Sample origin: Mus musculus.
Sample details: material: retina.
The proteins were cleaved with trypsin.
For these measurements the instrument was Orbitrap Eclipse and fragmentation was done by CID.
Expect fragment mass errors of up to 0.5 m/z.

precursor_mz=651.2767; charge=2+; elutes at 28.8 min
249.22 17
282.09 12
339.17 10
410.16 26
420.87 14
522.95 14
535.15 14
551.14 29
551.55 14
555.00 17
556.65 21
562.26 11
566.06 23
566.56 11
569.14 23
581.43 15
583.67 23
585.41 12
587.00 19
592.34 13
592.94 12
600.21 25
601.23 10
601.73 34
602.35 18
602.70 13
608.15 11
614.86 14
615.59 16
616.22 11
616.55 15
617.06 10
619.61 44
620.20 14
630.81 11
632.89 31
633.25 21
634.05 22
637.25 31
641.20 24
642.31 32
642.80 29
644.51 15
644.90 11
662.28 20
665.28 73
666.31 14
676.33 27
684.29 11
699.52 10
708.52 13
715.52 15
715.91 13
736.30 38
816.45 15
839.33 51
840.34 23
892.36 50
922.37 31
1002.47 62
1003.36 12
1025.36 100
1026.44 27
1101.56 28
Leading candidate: YICGEAPDYDR (toss-up)
Fragment matches: 1025.36 is y9, 665.28 is y5, 736.30 is y6, 642.31 is parent-H2O²⁺, 637.25 is b6, 922.37 is y8, 1026.44 is y9 M+1, 249.22 is a2, 666.31 is y5 M+1